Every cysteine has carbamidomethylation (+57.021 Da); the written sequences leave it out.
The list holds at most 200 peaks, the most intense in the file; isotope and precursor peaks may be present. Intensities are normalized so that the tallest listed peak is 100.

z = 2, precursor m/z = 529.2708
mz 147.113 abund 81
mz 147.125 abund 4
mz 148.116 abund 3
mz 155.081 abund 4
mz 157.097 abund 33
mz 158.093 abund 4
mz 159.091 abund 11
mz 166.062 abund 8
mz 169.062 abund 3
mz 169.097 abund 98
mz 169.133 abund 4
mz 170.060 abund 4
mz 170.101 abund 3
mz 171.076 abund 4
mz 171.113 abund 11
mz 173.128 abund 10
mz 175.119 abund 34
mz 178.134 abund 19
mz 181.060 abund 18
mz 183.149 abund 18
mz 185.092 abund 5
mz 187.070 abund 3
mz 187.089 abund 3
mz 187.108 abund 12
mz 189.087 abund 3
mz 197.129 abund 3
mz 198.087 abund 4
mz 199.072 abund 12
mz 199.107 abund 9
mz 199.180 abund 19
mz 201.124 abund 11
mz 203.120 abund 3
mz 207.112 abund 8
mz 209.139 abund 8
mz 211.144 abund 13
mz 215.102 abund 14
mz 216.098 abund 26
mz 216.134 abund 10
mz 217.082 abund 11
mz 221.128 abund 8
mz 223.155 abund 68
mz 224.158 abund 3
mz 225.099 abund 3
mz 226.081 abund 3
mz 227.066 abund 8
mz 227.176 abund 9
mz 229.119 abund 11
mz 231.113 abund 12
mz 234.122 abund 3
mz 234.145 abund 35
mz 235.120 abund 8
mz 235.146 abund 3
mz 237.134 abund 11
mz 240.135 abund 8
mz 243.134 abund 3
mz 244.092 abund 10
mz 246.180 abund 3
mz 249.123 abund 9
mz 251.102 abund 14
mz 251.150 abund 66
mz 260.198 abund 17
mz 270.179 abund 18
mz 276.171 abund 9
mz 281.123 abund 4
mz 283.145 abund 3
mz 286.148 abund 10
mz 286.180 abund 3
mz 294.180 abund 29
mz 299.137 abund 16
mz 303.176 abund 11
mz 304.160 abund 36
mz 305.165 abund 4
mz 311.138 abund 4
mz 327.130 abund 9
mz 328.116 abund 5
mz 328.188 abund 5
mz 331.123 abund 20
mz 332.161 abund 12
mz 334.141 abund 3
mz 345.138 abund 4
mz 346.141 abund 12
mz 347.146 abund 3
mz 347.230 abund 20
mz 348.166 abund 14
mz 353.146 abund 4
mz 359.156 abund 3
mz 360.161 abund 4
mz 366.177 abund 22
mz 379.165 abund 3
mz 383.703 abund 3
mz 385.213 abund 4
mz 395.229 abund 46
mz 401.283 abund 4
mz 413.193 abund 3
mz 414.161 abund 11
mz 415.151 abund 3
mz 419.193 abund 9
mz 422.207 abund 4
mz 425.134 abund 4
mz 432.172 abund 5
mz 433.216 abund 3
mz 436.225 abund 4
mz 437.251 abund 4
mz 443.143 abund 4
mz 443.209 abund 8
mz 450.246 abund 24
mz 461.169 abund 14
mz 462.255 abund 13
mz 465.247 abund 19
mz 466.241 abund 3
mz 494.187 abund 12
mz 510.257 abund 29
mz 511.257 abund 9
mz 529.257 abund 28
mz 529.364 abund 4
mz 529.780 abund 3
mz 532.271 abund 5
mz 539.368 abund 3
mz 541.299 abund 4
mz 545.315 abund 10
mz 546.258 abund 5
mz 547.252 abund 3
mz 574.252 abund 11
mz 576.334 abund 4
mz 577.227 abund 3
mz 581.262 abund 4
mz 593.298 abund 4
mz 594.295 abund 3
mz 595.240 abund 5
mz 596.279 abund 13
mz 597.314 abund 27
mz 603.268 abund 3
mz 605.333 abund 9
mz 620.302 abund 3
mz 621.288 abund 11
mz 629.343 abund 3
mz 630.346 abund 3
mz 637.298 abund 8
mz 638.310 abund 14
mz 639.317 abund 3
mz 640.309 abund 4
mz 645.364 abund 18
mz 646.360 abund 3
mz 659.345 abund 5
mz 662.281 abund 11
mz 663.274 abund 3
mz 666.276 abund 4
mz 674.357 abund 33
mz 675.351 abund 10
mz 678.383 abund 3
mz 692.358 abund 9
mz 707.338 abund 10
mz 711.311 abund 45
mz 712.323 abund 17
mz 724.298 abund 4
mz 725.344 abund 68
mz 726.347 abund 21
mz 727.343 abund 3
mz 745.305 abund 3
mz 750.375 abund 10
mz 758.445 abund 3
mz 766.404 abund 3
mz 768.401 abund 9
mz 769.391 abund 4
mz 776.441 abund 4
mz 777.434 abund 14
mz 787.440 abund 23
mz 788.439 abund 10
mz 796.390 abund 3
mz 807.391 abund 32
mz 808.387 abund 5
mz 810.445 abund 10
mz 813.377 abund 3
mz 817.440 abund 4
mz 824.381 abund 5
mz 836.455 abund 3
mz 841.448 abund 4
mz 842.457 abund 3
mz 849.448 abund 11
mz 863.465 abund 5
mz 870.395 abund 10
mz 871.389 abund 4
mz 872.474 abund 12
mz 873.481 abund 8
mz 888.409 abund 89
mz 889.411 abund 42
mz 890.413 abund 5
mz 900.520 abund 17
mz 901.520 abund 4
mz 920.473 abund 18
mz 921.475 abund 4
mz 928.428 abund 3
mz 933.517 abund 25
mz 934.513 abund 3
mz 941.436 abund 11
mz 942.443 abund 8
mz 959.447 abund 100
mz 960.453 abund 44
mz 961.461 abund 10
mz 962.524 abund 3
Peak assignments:
y(1)	147.113
y(2)	234.145
y(3)	347.230
y(4)	462.255
y(5)	593.298
y(6)	692.358
y(7)	807.391
y(8)	920.473
b(2)	251.150
b(3)	366.177
b(4)	465.247
b(5)	596.279
b(6)	711.311
y(2)-H2O	216.134
y(6)-H2O	674.357
b(3)-H2O	348.166
a(2)	223.155
a(4)	437.251
LDV internal	328.188
DVM internal	346.141
MDL internal	360.161
DVMD internal	461.169
y(1) isotope	148.116
a(2) isotope	224.158
y(2) isotope	235.146
DVM internal isotope	347.146
y(7) isotope	808.387
y(8) isotope	921.475
Peptide: HLDVMDLSK
P(correct): 0.99
Calculated mass: 1056.5274 Da | Precursor mass error: -0.3 ppm | Cleavages seen: 8 of 8 | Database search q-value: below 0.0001 | Organism: Homo sapiens | Observed mass: 1056.527 Da | Order not shown by the fragments: none

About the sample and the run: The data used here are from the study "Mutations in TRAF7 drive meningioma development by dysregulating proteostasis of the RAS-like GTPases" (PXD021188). This sample is of Homo sapiens origin. The sample: material: primary meningeal cells; extract: tryptic digest, total proteome. Proteolytic enzyme: trypsin. These spectra were measured on Q Exactive HF.